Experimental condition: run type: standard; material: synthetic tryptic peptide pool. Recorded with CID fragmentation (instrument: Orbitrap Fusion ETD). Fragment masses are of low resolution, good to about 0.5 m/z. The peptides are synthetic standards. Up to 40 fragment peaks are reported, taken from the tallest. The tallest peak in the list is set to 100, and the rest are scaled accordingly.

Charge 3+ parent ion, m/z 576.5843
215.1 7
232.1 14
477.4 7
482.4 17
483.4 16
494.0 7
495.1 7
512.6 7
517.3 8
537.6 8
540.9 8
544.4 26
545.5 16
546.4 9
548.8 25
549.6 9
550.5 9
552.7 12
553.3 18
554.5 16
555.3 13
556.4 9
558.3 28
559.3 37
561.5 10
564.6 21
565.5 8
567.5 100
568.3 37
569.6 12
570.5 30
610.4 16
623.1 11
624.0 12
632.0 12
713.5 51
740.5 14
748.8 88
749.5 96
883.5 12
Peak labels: 215.1 is b2-NH3, 232.1 is b2, 482.4 is y4, 553.3 is y13+++, 567.5 is y9++, 570.5 is parent-H2O+++, 610.4 is y5, 624.0 is b10++, 632.0 is y10++, 713.5 is y11++, 748.8 is y12++
Peptide candidates: {"AC[+57.0215]AYQC[+57.0215]HNLQGSYR": "probable"}
Modified residues: carbamidomethylation on C2 and carbamidomethylation on C6
Cleavages seen: 7 of 13
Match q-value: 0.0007
Residues whose order the peaks leave open: C6-L9, G11-R14